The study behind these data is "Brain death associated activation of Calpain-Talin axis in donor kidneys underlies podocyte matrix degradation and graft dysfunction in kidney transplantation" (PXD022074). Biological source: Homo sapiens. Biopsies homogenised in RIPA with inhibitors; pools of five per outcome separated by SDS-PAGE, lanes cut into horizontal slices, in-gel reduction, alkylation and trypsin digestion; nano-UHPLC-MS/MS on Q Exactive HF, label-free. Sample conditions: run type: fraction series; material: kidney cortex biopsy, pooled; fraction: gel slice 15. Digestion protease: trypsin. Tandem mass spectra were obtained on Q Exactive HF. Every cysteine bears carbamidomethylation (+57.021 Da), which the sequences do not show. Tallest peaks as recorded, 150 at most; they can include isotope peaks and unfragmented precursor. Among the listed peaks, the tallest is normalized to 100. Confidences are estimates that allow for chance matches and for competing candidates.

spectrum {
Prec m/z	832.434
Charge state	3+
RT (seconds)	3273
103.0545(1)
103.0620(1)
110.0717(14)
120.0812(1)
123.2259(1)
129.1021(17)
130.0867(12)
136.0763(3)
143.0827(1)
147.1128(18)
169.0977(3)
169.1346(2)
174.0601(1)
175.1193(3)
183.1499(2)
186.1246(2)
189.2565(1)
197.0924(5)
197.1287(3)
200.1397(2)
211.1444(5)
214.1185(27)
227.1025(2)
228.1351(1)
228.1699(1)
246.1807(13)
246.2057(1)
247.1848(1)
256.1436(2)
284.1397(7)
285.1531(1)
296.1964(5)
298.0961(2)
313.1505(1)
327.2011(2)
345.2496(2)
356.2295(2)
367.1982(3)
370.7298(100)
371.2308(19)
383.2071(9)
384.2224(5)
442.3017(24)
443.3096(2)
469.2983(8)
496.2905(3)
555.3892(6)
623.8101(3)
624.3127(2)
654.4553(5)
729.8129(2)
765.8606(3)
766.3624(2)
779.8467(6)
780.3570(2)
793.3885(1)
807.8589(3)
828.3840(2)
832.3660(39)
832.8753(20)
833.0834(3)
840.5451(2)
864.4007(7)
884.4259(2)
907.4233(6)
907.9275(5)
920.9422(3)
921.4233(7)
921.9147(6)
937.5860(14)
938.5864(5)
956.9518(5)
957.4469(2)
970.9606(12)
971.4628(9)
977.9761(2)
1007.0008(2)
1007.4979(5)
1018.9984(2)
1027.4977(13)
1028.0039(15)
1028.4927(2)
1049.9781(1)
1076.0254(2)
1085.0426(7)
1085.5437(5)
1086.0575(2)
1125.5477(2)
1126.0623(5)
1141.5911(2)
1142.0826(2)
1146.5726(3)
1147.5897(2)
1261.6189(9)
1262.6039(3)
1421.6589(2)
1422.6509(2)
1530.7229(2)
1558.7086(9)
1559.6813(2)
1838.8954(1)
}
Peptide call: VNLGVGAYRTDDCHPWVLPVVK
Conf.: 99%
Modified residues: only the fixed ones | Calculated mass: 2494.2791 Da | Share of listed intensity explained: 53% | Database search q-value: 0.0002 | From protein: Aspartate aminotransferase, cytoplasmic (GOT1, P17174) | Protein's organism: Homo sapiens | Stretches of unproven order: V1-N2, G6-D12
Identified fragments: 110.07 [immonium H]; 129.10 [y1-H2O]; 130.09 [y1-NH3]; 136.08 [immonium Y]; 147.11 [y1]; 169.13 [internal PV-CO]; 183.15 [internal LP-CO]; 186.12 [a2]; 197.09 [b2-NH3]; 197.13 [internal PV]; 200.14 [internal NL-CO]; 211.14 [internal LP]; 214.12 [b2]; 228.14 [internal NL]; 228.17 [y2-H2O]; 246.18 [y2]; 247.18 [y2 iso1]; 256.14 [internal PW-CO]; 284.14 [internal PW]; 285.15 [internal NLG]; 296.20 [internal PVV]; 298.10 [internal CH]; 327.20 [b3]; 345.25 [y3]; 356.23 [a4]; 367.20 [b4-NH3]; 383.21 [internal PWV]; 384.22 [b4]; 442.30 [y4]; 443.31 [y4 iso1]; 469.30 [y8^2]; 496.29 [internal PWVL]; 555.39 [y5]; 654.46 [y6]; 828.38 [b15^2]; 921.42 [b16^2]; 937.59 [y8]; 938.59 [y8 iso1]; 970.96 [b17^2]; 971.46 [b17^2 iso1]; 1007.00 [y17^2]; 1027.50 [b18^2]; 1028.00 [b18^2 iso1]; 1076.03 [b19^2]; 1085.04 [y19^2]; 1085.54 [y19^2 iso1]; 1125.55 [b20^2]; 1141.59 [y20^2]; 1142.08 [y20^2 iso1]; 1261.62 [b12]; 1421.66 [b13]; 1422.65 [b13 iso1]; 1558.71 [b14]